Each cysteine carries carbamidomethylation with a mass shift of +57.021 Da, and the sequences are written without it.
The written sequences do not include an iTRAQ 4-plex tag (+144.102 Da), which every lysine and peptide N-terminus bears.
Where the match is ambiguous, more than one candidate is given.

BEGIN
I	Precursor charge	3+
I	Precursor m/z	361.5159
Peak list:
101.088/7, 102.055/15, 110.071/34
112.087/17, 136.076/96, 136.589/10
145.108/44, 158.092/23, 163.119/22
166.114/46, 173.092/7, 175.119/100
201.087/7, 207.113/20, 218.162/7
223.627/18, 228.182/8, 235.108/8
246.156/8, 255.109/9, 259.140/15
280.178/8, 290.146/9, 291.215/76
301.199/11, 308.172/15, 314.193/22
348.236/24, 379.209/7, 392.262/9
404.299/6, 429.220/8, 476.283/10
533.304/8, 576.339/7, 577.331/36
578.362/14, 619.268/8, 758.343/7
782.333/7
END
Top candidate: YAEEDRR 0.75 / YAEERDR 0.20
Neutral mass: 1081.526 Da
Labelled peaks for the leading candidate:
102.055: imm(E)
112.087: imm(R-17)
136.076: imm(Y)
145.108: whole tag
158.092: y(1)-17
166.114: y(2)^2
173.092: internal AE-28
175.119: y(1)
201.087: internal AE
223.627: y(3)^2
280.178: a(1)
308.172: b(1)
314.193: y(2)-17
379.209: b(2)
429.220: y(3)-17
758.343: y(6)-17

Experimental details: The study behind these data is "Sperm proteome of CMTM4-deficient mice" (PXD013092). Origin (species): Mus musculus. Sample conditions: material: sperm; itraq mix: Cmtm4 knockout and wild type. Proteins were subjected to digestion with trypsin. Which instrument? Q Exactive.